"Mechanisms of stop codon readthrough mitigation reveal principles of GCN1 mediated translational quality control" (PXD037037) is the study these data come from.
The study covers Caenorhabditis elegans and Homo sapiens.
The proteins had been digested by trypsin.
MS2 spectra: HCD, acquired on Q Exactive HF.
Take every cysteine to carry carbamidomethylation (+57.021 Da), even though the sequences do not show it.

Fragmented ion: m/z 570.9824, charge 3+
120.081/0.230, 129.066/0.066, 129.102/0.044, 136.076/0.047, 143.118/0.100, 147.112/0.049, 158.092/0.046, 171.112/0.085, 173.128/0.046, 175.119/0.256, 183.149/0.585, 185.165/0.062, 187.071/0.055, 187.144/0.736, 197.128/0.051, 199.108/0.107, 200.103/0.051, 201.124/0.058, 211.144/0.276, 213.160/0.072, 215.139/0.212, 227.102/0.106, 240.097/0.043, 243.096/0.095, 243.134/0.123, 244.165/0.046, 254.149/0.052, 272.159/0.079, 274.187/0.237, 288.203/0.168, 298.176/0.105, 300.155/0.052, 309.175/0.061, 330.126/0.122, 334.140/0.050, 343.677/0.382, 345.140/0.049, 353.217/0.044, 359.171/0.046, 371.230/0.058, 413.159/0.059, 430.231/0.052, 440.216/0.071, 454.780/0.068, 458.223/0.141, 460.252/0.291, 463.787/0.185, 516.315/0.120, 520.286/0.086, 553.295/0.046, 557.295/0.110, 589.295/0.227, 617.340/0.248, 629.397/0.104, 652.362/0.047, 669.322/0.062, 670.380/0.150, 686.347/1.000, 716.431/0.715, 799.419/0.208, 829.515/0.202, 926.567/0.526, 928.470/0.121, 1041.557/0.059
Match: LGESAIVIELPEGEVR (almost certain)
Mods: none
Chemical formula: C75H127N19O26
Intensity explained: 36%
Backbone bonds with an ion: 10 of 15
What each peak is: 686.347 [y6], 343.677 [y6 2+], 460.252 [y4], 175.119 [y1], 274.187 [y2], 589.295 [y5], 670.380 [b7], 458.223 [b5], 928.470 [y8], 143.118 [a2], 171.112 [b2], 272.159 [a3], 440.216 [b5-H2O], 669.322 [y6-NH3], 1041.557 [y9], 371.230 [internal SAIV], 430.231 [a5], 300.155 [b3], 345.140 [internal GESA], 652.362 [b7-H2O], 158.092 [y1-NH3], 553.295 [b6-H2O]
Further peaks fit a co-eluting peptide: TIPLSIVELR [z=2] - 215.139 [b2], 288.203 [y2], 516.315 [y4], 629.397 [y5], 716.431 [y6], 829.515 [y7], 926.567 [y8]